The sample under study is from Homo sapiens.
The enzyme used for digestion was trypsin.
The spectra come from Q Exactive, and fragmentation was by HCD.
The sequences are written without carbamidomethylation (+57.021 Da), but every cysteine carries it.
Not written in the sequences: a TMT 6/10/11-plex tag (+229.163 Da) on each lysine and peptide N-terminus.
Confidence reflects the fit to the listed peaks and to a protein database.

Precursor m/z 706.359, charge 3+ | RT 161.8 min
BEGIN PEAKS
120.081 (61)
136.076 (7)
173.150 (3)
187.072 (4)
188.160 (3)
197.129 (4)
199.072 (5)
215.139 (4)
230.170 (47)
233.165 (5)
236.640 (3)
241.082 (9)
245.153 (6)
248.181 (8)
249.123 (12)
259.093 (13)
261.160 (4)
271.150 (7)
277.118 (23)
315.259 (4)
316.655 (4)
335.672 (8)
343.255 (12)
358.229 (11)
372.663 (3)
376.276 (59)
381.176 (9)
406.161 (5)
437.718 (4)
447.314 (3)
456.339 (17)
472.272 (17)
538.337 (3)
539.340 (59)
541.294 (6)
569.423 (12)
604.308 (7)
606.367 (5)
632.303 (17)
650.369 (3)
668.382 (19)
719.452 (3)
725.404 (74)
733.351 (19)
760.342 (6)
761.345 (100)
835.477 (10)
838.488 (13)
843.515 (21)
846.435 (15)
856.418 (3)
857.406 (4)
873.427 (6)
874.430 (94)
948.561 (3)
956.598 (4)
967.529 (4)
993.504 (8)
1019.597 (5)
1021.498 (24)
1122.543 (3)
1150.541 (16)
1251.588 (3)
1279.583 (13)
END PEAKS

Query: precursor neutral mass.
2116.055 Da, i.e. (m/z − 1.00728) × 3.

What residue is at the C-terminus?
K = lysine.

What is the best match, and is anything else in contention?
QNCELFEQ[+0.9840]LGEYK (99%)

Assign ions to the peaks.
imm F (120.081) | imm Y (136.076) | int. GE (187.072) | cleaved tag (230.170) | int. LF-CO (233.165) | int. EQ[+0.9840]-H2O (241.082) | int. FE-CO (249.123) | int. EQ[+0.9840] (259.093) | int. LF (261.160) | int. FE (277.118) | b1 (358.229) | y1 (376.276) | int. FEQ[+0.9840] (406.161) | b2 (472.272) | y2 (539.340) | a3 (604.308) | b3 (632.303) | y3-H2O (650.369) | y3 (668.382) | y4 (725.404) | a4 (733.351) | b4 (761.345) | y5 (838.488) | a5 (846.435) | b5-H2O (856.418) | b5-NH3 (857.406) | b5 (874.430) | y6 (967.529) | a6 (993.504) | b6 (1021.498) | a7 (1122.543) | b7 (1150.541) | a8 (1251.588) | b8 (1279.583)